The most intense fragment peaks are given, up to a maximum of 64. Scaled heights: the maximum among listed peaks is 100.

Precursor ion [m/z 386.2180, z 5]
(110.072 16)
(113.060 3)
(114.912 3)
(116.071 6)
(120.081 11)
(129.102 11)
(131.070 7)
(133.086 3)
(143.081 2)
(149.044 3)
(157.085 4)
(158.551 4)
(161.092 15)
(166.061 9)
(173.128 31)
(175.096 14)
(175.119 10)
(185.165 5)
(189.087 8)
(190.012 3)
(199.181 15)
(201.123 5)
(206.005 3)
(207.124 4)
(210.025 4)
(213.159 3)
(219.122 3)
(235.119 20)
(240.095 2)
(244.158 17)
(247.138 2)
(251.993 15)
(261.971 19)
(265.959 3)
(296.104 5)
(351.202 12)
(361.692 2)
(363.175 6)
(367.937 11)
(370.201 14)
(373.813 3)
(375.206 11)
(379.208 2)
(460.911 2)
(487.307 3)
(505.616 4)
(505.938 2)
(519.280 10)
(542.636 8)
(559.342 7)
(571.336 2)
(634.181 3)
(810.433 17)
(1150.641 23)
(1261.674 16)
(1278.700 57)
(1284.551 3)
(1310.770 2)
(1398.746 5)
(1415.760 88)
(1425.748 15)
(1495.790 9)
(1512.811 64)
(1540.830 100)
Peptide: TSLIPHQLNIAHDVGRR - 0.99
PTMs: none | Chemical formula: C83H139N29O24 | Calculated mass: 1926.0548 Da | Error: -0.6 ppm | Intensity explained: 56% | Bond coverage: 11 of 16 | From protein: RNA polymerase-associated protein RapA (rapA, P60241) | Residues: 152-168 | Protein's organism: Escherichia coli
Interpreted peaks:
110.07 → immonium H
161.09 → a2
173.13 → int SL-CO
175.12 → y1
189.09 → b2
201.12 → int SL
207.12 → int PH-CO
235.12 → int PH
244.16 → y4 2+
247.14 → y6 3+
363.18 → int PHQ
370.20 → y6 2+
379.21 → int HQL
487.31 → y4
519.28 → y9 2+
542.64 → y14 3+
810.43 → y7
1150.64 → y10
1261.67 → y11-NH3
1278.70 → y11
1415.76 → y12
1495.79 → y13-NH3
1512.81 → y13

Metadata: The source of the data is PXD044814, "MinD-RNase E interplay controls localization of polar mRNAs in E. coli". Biological source: Escherichia coli. Minicells purified and lysed; anti-GFP pull-down of MS2-GFP-bound mRNA-protein complexes; on-bead trypsin digestion, C18 stage tips; nano-UPLC (Easy-nLC1000) 240-min gradient on Q Exactive Plus, HCD; MaxQuant/Perseus analysis. Conditions of this sample: strain: chi1488 (minicell-producing); material: minicells (cell poles); extract: anti-GFP pull-down of MS2-GFP-bound RNA, on-bead tryptic digest. Proteins were proteolysed with trypsin. Instrument used: Q Exactive Plus. These are deconvoluted peaks, so an ion of higher charge, the precursor included, can appear at its 1+ m/z.